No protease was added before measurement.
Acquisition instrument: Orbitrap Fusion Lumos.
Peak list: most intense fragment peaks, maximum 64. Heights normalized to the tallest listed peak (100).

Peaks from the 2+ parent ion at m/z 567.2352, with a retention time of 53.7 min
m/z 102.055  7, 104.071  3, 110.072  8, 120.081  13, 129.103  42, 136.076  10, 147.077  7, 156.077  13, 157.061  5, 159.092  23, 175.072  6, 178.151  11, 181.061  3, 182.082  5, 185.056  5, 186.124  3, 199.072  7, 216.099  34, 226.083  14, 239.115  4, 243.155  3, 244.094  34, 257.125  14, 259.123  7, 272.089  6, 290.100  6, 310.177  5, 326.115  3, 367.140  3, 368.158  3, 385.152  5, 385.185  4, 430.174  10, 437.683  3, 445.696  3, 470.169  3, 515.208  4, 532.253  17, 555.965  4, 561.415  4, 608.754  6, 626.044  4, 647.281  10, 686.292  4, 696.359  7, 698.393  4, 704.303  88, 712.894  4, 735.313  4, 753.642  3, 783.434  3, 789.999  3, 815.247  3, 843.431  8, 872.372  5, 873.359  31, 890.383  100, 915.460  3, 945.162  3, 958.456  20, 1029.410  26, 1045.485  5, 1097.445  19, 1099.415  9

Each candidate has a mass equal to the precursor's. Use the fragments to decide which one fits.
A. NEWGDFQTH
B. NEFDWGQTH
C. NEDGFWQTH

NEWGDFQTH, labeled A. Matched b and y ions stand at 10 for A, 6 for B and 6 for C.

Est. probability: 99%
Explained peaks:
156.08 → y1
257.13 → y2
385.19 → y3
532.25 → y4
647.28 → y5
704.30 → y6
890.38 → y7
445.70 → y7++
244.09 → b2
430.17 → b3
239.12 → y2-H2O
368.16 → y3-NH3
686.29 → y6-H2O
872.37 → y7-H2O
873.36 → y7-NH3
226.08 → b2-H2O
470.17 → b4-NH3
216.10 → a2
102.06 → Imm-E
110.07 → Imm-H
120.08 → Imm-F
159.09 → Imm-W